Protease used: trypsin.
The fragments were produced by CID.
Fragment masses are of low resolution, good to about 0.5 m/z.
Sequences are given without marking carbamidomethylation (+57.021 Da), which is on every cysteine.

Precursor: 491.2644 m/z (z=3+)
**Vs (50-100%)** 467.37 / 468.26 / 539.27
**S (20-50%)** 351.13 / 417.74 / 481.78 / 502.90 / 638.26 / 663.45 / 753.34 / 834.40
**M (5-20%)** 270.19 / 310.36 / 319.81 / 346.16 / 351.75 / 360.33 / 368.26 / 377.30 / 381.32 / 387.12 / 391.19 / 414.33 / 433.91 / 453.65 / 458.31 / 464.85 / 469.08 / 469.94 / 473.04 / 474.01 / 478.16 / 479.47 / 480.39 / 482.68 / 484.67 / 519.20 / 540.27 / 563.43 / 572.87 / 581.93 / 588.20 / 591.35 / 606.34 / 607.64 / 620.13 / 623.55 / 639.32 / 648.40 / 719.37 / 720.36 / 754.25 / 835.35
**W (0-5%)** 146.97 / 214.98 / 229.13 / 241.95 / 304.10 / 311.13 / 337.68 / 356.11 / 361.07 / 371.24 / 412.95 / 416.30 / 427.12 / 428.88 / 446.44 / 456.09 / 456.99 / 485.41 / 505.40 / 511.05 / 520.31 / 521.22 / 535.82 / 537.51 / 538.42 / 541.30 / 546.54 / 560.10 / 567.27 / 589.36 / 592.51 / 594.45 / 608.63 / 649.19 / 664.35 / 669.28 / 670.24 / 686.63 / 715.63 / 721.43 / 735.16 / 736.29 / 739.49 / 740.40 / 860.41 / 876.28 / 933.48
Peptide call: KGGLYSLDVASAYK [0.99]
PTMs: none | Monoisotopic mass: 1470.7718 Da | Error: -0.3 ppm | Share of listed intensity explained: 60% | Backbone bonds with an ion: 8 of 13 | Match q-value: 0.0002 | Observed mass: 1470.771 Da | Order not fixed by the main ion series: K1-L4, S11-Y13
Fragment ions: 467.37 -> b9 2+, 539.27 -> y5, 468.26 -> y4, 753.34 -> y7, 663.45 -> b13 2+, 834.40 -> b8, 417.74 -> b8 2+, 351.13 -> b7-H2O 2+, 502.90 -> b10 2+, 638.26 -> y6, 377.30 -> y7 2+, 754.25 -> y7 isotope, 606.34 -> b6, 719.37 -> b7, 469.08 -> y4 isotope, 433.91 -> y8 2+, 572.87 -> b12-H2O 2+, 540.27 -> y5 isotope, 835.35 -> b8 isotope, 458.31 -> b9-H2O 2+, 360.33 -> b7 2+, 519.20 -> b5, 720.36 -> b7 isotope, 933.48 -> b9, 356.11 -> b4